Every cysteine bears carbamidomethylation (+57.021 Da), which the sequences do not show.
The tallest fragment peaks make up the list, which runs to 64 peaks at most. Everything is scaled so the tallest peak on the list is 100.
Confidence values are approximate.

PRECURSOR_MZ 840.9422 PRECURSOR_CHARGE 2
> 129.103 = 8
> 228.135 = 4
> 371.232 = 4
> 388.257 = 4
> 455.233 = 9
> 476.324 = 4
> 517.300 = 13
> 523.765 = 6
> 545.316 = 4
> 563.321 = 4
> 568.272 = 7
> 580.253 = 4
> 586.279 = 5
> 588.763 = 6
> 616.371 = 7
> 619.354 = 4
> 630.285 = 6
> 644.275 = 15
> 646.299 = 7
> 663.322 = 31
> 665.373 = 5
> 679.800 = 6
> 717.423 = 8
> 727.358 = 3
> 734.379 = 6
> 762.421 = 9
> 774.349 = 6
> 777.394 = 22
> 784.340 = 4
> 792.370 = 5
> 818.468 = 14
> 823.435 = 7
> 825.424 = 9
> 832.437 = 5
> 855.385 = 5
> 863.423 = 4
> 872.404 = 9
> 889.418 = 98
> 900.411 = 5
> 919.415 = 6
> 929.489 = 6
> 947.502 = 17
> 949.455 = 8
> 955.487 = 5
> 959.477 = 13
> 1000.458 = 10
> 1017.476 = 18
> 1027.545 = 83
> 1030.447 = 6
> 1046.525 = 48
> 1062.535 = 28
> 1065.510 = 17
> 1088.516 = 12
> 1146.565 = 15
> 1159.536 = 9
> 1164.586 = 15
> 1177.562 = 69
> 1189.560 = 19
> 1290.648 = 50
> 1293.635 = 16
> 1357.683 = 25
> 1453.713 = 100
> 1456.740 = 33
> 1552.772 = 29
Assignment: KVYLDDETTVEQLK (99%)
Modifications: none
Molecular formula: C74H121N17O27
Intensity explained: 43%
Cleavages seen: 11 of 13
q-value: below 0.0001
Protein match: Uncharacterized protein (BN1205_074190, B9PKR3)
Precursor neutral mass: 1679.870 Da
Residues the ladder does not order: Q12-K14
Peaks accounted for:
129.103 y1-H2O
371.232 y3-NH3
388.257 y3
517.300 y4
616.371 y5
619.354 b5
717.423 y6
727.358 y12++
734.379 b6
818.468 y7
832.437 precursor-NH3++
863.423 b7
929.489 y8-H2O
947.502 y8
1062.535 y9
1065.510 b9
1146.565 b10-H2O
1159.536 y10-H2O
1164.586 b10
1177.562 y10
1290.648 y11
1293.635 b11
1453.713 y12
1552.772 y13

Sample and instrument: Organisms in this study: Homo sapiens and Toxoplasma gondii RH. Recorded for this sample: strain: RH AP2XII-1 mAID / AP2XI-2 mAID; material: infected human foreskin fibroblast cells; genotype: AP2XII-1 and AP2XI-2 conditional double knockdown (auxin-inducible degron); treatment: indole-3-acetic acid (AP2 depletion); time: 48 h; medium: DMEM with 10% fetal bovine serum. Cleavage enzyme: trypsin. Note that the instrument was Q Exactive HF.